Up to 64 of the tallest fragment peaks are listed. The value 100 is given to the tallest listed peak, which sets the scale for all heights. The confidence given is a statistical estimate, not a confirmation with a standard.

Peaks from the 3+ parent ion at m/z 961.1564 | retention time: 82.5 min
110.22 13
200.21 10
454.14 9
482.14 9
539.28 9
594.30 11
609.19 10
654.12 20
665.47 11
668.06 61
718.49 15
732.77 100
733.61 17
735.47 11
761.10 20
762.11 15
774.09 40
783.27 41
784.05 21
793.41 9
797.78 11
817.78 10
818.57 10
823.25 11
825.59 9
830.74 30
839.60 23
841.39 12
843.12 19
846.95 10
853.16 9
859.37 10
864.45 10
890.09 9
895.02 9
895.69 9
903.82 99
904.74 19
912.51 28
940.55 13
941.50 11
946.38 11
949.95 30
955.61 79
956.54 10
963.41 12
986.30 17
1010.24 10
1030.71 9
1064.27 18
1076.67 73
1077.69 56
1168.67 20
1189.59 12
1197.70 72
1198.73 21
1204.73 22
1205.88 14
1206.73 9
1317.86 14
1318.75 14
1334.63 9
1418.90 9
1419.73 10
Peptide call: LAVRLDEDWVHETIQPDEAAFIASR 0.90
Calculated mass: 2880.4406 Da; Error: +2.3 ppm; Explained intensity: 63%; Backbone bonds with an ion: 9 of 24; Precursor neutral mass: 2880.447 Da; Residues the ladder does not order: L1-D8, W9-V10, P16-D17, A19-R25
Annotated peaks:
110.22 13 imm H
200.21 10 ?
454.14 9 ?
482.14 9 ?
539.28 9 ?
594.30 11 ?
609.19 10 ?
654.12 20 ?
665.47 11 ?
668.06 61 b11 2+
718.49 15 y7-NH3
732.77 100 b12 2+
733.61 17 ?
735.47 11 y7
761.10 20 ?
762.11 15 ?
774.09 40 b13-H2O 2+ or y14 2+
783.27 41 b13 2+
784.05 21 ?
793.41 9 ?
797.78 11 ?
817.78 10 ?
818.57 10 ?
823.25 11 ?
825.59 9 ?
830.74 30 b14-H2O 2+
839.60 23 b14 2+
841.39 12 ?
843.12 19 y15 2+
846.95 10 ?
853.16 9 ?
859.37 10 ?
864.45 10 y8
890.09 9 ?
895.02 9 ?
895.69 9 ?
903.82 99 b15 2+
904.74 19 ?
912.51 28 b8
940.55 13 ?
941.50 11 ?
946.38 11 ?
949.95 30 ?
955.61 79 precursor-H2O 3+
956.54 10 ?
963.41 12 ?
986.30 17 ?
1010.24 10 ?
1030.71 9 ?
1064.27 18 ?
1076.67 73 y10
1077.69 56 y10 isotope
1168.67 20 ?
1189.59 12 ?
1197.70 72 b10
1198.73 21 b10 isotope
1204.73 22 y11
1205.88 14 y11 isotope
1206.73 9 ?
1317.86 14 y12 or b11-NH3
1318.75 14 ?
1334.63 9 b11
1418.90 9 y13
1419.73 10 ?

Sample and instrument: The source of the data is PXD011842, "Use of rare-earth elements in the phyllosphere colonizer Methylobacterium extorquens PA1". The sample is from Methylorubrum extorquens PA1. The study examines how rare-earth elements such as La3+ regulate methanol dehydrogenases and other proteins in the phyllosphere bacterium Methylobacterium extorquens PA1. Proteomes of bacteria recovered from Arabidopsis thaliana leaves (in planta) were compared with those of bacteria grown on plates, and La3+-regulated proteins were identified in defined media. Conditions of this sample: strain: PA1; material: bacterial cells. Protein cleavage by trypsin. MS instrument: Orbitrap Fusion | fragmentation: HCD. Fragment tolerance: 0.5 m/z.